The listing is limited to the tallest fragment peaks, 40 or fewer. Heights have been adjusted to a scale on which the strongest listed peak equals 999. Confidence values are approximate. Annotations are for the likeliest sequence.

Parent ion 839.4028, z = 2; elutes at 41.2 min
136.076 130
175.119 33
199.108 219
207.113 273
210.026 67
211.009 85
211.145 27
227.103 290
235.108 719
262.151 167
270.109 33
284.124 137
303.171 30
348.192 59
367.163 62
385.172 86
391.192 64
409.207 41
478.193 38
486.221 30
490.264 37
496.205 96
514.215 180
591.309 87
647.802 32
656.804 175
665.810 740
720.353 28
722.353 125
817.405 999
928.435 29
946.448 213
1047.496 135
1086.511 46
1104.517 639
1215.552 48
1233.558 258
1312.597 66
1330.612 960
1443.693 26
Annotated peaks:
y7: 817.405
y12: 1330.612
y12^2+: 665.810
b2: 235.108
y10: 1104.517
internal PE: 227.103
a2: 207.113
y11: 1233.558
internal PE-CO: 199.108
y8: 946.448
internal PEGTE: 514.215
y12-H2O^2+: 656.804
y2: 262.151
internal PEG: 284.124
y9: 1047.496
imm. Y: 136.076
y13^2+: 722.353
y5: 591.309
internal PEGT: 385.172
y12-H2O: 1312.597
y3: 391.192
b3: 348.192
y11-H2O: 1215.552
y10-H2O: 1086.511
y7^2+: 409.207
y4: 490.264
y1: 175.119
y8-H2O: 928.435
y6: 720.353
internal LP: 211.145
y13: 1443.693
Peptide candidates:
- YALPEGTEPETVESR (99%)
Modified residues: none
Monoisotopic mass: 1676.7893 Da
Mass error: +1.0 ppm
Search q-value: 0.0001
Neutral mass: 1676.791 Da
Stretches of unproven order: Y1-A2

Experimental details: Cleavage enzyme: trypsin. Data were collected with HCD fragmentation on Q Exactive.